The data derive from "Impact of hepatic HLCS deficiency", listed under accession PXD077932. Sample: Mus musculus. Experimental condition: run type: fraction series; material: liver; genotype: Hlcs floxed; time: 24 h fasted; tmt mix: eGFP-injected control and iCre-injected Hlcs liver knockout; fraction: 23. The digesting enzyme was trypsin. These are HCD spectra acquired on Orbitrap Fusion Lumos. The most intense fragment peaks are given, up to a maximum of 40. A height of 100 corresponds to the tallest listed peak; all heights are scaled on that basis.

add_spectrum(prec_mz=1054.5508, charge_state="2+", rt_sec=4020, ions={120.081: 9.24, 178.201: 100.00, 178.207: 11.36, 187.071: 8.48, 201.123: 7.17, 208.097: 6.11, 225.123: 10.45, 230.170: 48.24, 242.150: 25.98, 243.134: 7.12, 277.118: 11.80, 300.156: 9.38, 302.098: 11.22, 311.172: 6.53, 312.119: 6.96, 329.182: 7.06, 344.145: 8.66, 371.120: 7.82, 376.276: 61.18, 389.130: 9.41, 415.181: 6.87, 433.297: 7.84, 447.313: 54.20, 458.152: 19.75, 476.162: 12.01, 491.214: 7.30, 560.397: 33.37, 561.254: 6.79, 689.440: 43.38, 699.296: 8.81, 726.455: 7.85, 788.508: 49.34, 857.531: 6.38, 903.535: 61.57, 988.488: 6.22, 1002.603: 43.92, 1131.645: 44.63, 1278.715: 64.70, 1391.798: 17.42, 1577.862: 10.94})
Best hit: LQSSDGEIFEVDVEIAK(tmt) - confident
Mods: a TMT 6/10/11-plex tag on K17; Calculated mass: 2107.0888 Da; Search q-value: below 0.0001; Protein: S-phase kinase-associated protein 1 (Skp1, Q9WTX5); Protein positions: 6-22; Measured neutral mass: 2107.087 Da
Interpreted peaks:
- imm. F, 120.08
- internal GE, 187.07
- b2-NH3, 225.12
- whole tag, 230.17
- b2, 242.15
- internal EI, 243.13
- internal FE, 277.12
- internal GEI, 300.16
- internal DGE, 302.10
- b3-H2O, 311.17
- b3, 329.18
- internal EVD, 344.15
- y1, 376.28
- internal SDGE, 389.13
- internal DGEI, 415.18
- y2, 447.31
- internal FEVD, 491.21
- y3, 560.40
- y4, 689.44
- b7-H2O, 699.30
- y5, 788.51
- y6, 903.54
- y7, 1002.60
- y8, 1131.65
- y9, 1278.72
- y10, 1391.80
- y12, 1577.86